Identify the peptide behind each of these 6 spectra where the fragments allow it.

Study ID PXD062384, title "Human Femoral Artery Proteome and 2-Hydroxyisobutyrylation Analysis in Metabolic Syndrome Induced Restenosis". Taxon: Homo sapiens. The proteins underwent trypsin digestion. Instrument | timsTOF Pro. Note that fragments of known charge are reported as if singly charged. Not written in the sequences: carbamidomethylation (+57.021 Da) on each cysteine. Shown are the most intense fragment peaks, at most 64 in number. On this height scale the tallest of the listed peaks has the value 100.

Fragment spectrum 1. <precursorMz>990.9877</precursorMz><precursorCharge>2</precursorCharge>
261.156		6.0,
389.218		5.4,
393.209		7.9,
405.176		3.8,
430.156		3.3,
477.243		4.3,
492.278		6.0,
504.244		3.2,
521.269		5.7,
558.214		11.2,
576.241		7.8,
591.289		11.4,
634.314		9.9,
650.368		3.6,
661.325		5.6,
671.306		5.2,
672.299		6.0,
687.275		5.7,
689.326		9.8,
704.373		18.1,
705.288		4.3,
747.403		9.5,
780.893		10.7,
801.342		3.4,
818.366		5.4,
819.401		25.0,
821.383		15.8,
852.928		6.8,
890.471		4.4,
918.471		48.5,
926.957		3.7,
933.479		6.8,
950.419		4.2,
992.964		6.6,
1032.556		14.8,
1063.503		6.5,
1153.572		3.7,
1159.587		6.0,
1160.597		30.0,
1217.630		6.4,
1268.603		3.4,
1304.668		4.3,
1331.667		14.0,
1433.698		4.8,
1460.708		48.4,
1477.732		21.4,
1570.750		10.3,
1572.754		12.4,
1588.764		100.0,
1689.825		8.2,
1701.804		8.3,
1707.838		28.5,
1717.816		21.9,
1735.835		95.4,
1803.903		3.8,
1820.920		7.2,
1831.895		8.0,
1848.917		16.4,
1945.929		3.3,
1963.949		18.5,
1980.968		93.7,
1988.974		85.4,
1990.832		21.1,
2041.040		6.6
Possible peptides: unassigned

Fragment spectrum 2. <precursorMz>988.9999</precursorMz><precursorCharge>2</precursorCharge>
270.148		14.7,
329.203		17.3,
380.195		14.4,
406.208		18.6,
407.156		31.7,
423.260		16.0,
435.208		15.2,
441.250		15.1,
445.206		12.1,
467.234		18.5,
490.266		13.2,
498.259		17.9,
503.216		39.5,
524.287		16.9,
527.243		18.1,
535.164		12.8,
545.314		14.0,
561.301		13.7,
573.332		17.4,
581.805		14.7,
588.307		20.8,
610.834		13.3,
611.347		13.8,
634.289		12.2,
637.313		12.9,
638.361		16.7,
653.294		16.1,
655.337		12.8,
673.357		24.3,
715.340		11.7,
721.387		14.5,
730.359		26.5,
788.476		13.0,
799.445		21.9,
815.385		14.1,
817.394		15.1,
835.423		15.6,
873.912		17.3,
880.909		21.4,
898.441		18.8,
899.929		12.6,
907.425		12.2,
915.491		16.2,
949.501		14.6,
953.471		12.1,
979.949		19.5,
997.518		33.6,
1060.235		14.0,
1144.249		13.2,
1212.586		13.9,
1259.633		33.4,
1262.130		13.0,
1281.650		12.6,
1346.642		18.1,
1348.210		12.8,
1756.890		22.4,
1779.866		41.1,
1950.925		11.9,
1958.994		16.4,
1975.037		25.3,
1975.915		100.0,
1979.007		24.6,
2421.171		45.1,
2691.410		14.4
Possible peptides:
* VVQYN[+0.9840]INTEELYSYLK - 45%
* VVQYNINTEELYSYLK selected as M+1 - 10%
Either deamidation, or the instrument picked a heavier isotope.
Interpreted peaks, taking the likeliest candidate:
y3: 423.260
b4: 490.266
y5-18: 655.337
y5: 673.357
b7-17: 815.385
y13-17^2+: 817.394
y14-18^2+: 880.909
y7-17: 898.441
y7: 915.491
y10: 1259.633

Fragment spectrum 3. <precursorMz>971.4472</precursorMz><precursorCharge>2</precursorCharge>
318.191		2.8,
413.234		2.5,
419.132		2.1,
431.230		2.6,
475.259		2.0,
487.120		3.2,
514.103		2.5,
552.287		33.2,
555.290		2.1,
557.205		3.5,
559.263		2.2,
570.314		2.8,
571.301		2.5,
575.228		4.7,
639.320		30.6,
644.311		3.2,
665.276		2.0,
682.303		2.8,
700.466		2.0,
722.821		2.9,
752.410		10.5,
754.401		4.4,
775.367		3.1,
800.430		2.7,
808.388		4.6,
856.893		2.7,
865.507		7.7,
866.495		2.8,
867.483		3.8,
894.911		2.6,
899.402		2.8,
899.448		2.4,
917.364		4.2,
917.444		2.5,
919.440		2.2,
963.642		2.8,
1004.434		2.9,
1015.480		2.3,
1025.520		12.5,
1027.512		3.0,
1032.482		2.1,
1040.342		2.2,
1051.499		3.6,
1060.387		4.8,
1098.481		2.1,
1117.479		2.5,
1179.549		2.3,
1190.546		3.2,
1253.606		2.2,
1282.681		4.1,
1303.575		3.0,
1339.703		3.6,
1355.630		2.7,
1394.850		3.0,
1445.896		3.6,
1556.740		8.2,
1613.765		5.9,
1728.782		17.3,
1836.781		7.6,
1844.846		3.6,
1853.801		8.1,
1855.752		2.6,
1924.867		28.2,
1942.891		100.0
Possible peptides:
* VNN[+0.9840]GGCSNLCLLSPGGGHK - 85%
Interpreted peaks:
internal GCSN: 419.132
y6: 552.287
y7: 639.320
y8: 752.410
b9: 917.364
y10: 1025.520
b10-17: 1060.387
b12: 1303.575
y13: 1339.703
y15: 1556.740
y16: 1613.765
y17: 1728.782

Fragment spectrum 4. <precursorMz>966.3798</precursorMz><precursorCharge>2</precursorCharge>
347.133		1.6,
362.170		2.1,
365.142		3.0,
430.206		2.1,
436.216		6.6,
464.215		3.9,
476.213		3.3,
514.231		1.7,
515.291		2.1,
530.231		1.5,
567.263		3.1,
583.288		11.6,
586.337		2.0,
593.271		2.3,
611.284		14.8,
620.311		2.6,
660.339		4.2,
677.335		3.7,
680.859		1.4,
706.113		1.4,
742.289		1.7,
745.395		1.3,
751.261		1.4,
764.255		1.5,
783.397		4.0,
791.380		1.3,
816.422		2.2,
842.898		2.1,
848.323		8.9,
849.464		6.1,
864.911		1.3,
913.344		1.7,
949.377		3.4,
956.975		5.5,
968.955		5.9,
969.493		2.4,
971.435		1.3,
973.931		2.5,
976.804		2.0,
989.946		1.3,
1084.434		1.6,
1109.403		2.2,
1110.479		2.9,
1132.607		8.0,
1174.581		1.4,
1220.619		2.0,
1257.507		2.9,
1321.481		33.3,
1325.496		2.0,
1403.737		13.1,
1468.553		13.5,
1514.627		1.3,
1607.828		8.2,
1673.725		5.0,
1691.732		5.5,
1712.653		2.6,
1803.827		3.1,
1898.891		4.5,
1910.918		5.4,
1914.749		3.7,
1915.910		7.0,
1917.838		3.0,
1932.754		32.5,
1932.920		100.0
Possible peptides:
* GYSGVFPDCTPCHQCF - 90%
Interpreted peaks:
b4-18: 347.133
b4: 365.142
b5: 464.215
a6: 583.288
b6-18: 593.271
b6: 611.284
y5: 751.261
y6: 848.323
y7: 949.377
b10: 1084.434
y8: 1109.403
y10: 1321.481
y11: 1468.553

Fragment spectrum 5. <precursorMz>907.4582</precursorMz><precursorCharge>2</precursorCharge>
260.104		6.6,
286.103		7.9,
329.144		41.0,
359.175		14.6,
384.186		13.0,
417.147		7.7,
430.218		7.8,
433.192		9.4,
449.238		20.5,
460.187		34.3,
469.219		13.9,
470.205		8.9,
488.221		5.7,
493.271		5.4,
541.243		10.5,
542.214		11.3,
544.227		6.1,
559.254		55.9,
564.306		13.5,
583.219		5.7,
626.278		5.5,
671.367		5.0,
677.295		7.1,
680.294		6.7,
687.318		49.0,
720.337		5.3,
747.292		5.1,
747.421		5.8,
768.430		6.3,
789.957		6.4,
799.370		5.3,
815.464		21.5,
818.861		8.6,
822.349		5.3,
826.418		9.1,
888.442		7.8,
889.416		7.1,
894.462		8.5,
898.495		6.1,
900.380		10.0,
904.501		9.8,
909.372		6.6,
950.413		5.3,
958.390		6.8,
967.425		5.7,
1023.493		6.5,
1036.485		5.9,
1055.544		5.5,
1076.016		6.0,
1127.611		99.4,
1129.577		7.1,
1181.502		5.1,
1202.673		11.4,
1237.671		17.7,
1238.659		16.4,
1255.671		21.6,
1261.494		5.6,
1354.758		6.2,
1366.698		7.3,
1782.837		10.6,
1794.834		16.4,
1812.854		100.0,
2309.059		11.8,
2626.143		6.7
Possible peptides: unidentified

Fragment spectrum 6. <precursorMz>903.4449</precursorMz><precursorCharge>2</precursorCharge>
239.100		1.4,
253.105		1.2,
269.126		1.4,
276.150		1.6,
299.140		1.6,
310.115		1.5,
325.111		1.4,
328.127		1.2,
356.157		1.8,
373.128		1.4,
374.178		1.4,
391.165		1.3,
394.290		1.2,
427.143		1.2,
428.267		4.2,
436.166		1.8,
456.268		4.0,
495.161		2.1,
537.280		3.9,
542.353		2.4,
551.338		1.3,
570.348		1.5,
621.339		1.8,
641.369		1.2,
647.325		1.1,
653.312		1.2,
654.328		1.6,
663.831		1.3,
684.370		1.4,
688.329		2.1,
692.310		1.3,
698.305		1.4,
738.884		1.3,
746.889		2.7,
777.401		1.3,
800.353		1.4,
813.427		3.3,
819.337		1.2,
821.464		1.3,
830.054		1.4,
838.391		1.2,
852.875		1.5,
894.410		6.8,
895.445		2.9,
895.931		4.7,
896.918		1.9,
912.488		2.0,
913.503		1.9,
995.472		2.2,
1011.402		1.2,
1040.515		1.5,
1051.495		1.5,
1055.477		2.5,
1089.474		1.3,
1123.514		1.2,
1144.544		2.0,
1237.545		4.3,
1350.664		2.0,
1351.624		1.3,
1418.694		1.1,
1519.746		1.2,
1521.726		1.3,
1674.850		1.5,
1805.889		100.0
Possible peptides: unknown